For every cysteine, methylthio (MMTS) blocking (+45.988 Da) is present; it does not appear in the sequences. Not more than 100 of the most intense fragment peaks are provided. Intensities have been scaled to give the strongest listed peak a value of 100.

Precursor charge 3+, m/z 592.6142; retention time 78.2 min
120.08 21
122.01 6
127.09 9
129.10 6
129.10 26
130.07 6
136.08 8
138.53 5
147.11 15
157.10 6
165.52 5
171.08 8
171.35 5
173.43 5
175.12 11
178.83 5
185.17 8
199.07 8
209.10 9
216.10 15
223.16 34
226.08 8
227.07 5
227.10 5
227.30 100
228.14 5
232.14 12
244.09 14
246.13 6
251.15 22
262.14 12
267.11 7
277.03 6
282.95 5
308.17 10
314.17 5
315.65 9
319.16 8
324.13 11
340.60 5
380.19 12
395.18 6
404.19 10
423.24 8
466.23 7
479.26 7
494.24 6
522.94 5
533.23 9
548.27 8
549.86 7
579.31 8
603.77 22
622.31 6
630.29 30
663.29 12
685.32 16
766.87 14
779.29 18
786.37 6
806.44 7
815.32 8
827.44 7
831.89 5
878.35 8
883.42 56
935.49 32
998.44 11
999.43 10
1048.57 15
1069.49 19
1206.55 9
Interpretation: NEGVGIHADPTCLTFR
Reliability: tentative, 50%
Not ruled out: NEGVGLHADPTCLTFR (tentative, 50%)
These differ only by I and L, which have the same mass.
Fragment ions (best match): 120.08 Imm-F; 175.12 y1; 216.10 a2; 226.08 b2-H2O; 227.07 b2-NH3; 244.09 b2; 308.17 int. GIH; 324.13 int. HAD; 423.24 y3; 603.77 y10 2+; 685.32 y5; 766.87 y14 2+; 786.37 y6; 883.42 y7; 998.44 y8; 1069.49 y9; 1206.55 y10

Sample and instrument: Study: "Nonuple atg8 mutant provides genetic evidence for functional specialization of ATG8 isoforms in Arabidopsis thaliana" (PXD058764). Sampled organism(s): Arabidopsis thaliana. Experimental condition: strain: Col-0; material: seedlings, 7-day-old; extract: streptavidin pull-down of biotinylated proteins, on-bead trypsin digest. Digestion enzyme: trypsin. MS instrument: Orbitrap Exploris 480 | fragmentation: HCD.